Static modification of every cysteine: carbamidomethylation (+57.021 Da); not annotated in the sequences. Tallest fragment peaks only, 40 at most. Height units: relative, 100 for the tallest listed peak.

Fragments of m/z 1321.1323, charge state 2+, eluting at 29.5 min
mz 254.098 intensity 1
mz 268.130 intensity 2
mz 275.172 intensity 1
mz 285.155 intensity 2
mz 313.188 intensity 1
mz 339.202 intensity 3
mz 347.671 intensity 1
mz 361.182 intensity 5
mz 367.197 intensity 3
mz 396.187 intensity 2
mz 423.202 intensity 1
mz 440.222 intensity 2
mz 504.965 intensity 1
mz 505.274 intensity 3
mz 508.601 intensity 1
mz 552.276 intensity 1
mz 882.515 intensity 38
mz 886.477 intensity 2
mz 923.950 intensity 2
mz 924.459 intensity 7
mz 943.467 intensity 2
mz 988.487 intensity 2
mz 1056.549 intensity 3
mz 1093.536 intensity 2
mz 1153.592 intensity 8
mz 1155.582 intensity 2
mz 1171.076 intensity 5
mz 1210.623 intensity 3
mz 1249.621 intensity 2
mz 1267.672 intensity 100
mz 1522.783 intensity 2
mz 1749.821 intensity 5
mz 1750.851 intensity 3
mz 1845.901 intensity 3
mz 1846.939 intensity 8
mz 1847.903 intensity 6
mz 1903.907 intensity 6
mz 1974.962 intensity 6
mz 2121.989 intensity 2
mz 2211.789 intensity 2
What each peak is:
361.182 → y3 +GER
886.477 → y8
1056.549 → y10 +P(ox)G
1153.592 → y11 +P
1210.623 → y12 +G
1522.783 → y16
1749.821 → y19 +P(ox)GG
1846.939 → y20 +P
923.950 → y20++
1903.907 → y21 +G
1974.962 → y22 +A
1171.076 → y26++
943.467 → y21-H2O++
268.130 → internal GPP(ox)
285.155 → internal QGV
367.197 → internal PP(ox)GV
Peptide candidates:
* GEGGPP(ox)GVAGPP(ox)GGSGPAGPP(ox)GP(ox)QGVKGER: 35%

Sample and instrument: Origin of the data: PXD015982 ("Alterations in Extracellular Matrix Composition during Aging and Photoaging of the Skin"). Sample species: Homo sapiens. Sample conditions: material: skin, hip; extract: insoluble ECM fraction (CNBr digest). The enzyme used for digestion was trypsin. The peptide ions were fragmented by HCD; the mass spectrometer was LTQ Orbitrap Velos.